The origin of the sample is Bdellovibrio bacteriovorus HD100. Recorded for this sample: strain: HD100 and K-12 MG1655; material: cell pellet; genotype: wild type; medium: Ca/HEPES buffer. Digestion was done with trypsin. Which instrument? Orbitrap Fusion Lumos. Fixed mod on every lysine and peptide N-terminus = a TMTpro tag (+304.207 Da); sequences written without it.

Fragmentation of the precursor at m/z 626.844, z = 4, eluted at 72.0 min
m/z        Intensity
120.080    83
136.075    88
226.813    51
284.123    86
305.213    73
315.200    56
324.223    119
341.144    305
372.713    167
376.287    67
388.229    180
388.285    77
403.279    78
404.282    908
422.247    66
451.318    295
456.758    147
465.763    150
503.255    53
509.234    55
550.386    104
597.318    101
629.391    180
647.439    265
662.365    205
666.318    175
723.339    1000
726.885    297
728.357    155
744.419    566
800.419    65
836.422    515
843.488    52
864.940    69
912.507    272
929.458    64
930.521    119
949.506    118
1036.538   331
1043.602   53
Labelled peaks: [(451.318, "y1"), (550.386, "y2"), (647.439, "y3"), (324.223, "y3++"), (597.318, "b2"), (728.357, "b3"), (662.365, "b5++"), (726.885, "b6++"), (800.419, "b7++"), (864.940, "b8++"), (929.458, "b9++"), (120.080, "F immonium"), (136.075, "Y immonium"), (305.213, "whole tag")]
Call: YEMYKEFEEPVK (very strong)
Formula: C98[13C]21H181N17[15N]6O32S; Matched intensity: 25%; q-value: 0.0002; From protein: S1 motif domain-containing protein (Bd0954, Q6MPA5); Species: Bdellovibrio bacteriovorus; Neutral mass: 2503.347 Da
Probable second peptide in the scan: VPQDVSLIGYDNVR, 3+, precursor 627.01. Ions: y3 388.229, y4 503.255, b3 629.391, y5 666.318, y6 723.339, b4 744.419, y7 836.422, b5 843.488, b6 930.521, y8 949.506, y9 1036.538, b7 1043.602